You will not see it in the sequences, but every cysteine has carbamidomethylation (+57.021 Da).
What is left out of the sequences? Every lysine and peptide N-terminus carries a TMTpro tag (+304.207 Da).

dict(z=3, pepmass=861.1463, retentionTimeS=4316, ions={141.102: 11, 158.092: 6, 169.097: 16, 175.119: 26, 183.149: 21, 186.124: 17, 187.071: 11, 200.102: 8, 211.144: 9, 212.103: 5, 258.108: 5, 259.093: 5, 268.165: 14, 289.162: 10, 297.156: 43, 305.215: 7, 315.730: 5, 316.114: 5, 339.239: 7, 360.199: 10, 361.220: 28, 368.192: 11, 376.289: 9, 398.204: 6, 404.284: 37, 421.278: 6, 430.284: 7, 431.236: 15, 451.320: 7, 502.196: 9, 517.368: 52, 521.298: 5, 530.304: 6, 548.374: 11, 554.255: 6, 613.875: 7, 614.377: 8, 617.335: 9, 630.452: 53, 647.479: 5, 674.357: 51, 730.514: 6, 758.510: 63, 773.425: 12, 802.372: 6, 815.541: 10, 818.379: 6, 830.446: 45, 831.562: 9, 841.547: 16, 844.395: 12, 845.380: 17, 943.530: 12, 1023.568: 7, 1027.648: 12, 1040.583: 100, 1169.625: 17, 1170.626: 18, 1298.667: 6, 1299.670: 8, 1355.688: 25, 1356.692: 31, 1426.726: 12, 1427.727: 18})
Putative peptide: VLLQTPAQAGEEPLGVGSVAAGGR, 0.99
PTMs: only the fixed ones
Calculated monoisotopic mass: 2580.4196 Da
Mass error: -1.0 ppm
Intensity explained: 82%
Bonds covered: 20 of 23
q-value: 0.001
Precursor neutral mass: 2580.417 Da
Specificity: one end was not made by the enzyme
What each peak is: 1040.583: y12, 758.510: b4, 630.452: b3, 517.368: b2, 674.357: y8, 830.446: y10, 297.156: int(PAQ), 404.284: b1, 1356.692: y15 isotope, 175.119: y1, 1355.688: y15, 183.149: int(PL-CO), 1170.626: y13 isotope, 1427.727: y16 isotope, 1169.625: y13, 169.097: int(PA), 841.547: b5-H2O, 431.236: y5, 268.165: int(PLG), 1027.648: b7, 1426.726: y16, 773.425: y9, 943.530: y11, 141.102: int(PA-CO), 187.071: int(GE), 368.192: int(PAQA), 360.199: y4, 289.162: y3, 376.289: a1, 211.144: int(PL), 617.335: y7, 200.102: int(AQ), 1299.670: y14 isotope, 305.215: cleaved tag, 730.514: a4, 530.304: y6, 398.204: int(QTPA), 1298.667: y14, 158.092: y1-NH3, 554.255: int(PAQAGE), 316.114: int(GEE), 258.108: int(AGE), 259.093: int(EE)

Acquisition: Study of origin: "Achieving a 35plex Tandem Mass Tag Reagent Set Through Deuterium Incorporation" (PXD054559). Sample source (organism): Homo sapiens. Conditions of this sample: material: cells. Protein cleavage by trypsin. Fragmentation = HCD.